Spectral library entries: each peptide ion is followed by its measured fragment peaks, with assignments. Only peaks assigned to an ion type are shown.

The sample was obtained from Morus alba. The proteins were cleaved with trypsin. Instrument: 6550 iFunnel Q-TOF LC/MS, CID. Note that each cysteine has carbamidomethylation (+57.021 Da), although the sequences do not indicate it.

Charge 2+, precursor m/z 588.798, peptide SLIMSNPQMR
```text
70.065  133 "immonium P"
86.096  934 "immonium L/I"
173.126  999 "a2"
201.123  726 "b2"
219.080  119 "int MS"
314.210  220 "b3"
333.120  84 "int MSN"
445.252  98 "b4"
480.227  69 "y8-17^2+"
488.735  305 "y8^2+"
531.265  593 "y4"
580.279  131 "prec-17^2+"
645.304  288 "y5"
732.345  422 "y6"
863.389  378 "y7"
976.463  191 "y8"
```
Estimated confidence: 99%

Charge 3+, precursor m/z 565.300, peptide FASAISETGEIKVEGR
```text
86.096  252 "immonium L/I"
120.080  999 "immonium F"
191.116  291 "a2"
219.110  337 "b2"
232.139  73 "y2"
306.147  89 "b3"
359.177  85 "b4-18"
460.247  62 "y4"
559.292  324 "y10^2+"
602.812  320 "y11^2+"
659.361  201 "y12^2+"
694.878  144 "y13^2+"
738.395  284 "y14^2+"
773.918  79 "y15^2+"
```
Estimated confidence: 98%

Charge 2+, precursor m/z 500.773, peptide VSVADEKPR
```text
70.064  122 "immonium P"
72.079  999 "immonium V"
84.080  493 "immonium K-17"
175.119  115 "y1"
268.164  130 "b3-18"
272.169  671 "y2"
286.173  199 "b3"
339.201  443 "b4-18"
358.191  149 "y6^2+"
407.718  750 "y7^2+"
451.240  653 "y8^2+"
529.313  344 "y4"
644.338  481 "y5"
715.375  509 "y6"
814.452  158 "y7"
```
Estimated confidence: 99%

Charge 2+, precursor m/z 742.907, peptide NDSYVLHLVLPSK
```text
72.080  334 "immonium V"
86.096  999 "immonium L/I"
130.087  354 "y1-17"
230.077  245 "b2"
234.142  255 "y2"
313.193  252 "y3-18"
317.106  320 "b3"
331.202  488 "y3"
444.274  644 "y4"
628.375  553 "y11^2+"
733.911  287 "prec-18^2+"
734.386  321 "prec-17^2+"
793.488  270 "y7"
```
Estimated confidence: 99%

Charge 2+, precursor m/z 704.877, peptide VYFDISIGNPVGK
```text
72.081  298 "immonium V"
86.096  128 "immonium L/I"
120.080  137 "immonium F"
136.074  148 "immonium Y"
204.134  259 "y2"
235.143  999 "a2"
263.103  137 "int FD"
263.138  473 "b2"
400.252  317 "y4"
426.168  196 "int YFD"
514.296  122 "y5"
525.237  143 "b4"
571.315  246 "y6"
638.316  149 "b5"
684.394  139 "y7"
771.435  384 "y8"
820.411  56 "b7-18"
884.530  85 "y9"
999.557  138 "y10"
1146.614  156 "y11"
```
Estimated confidence: 99%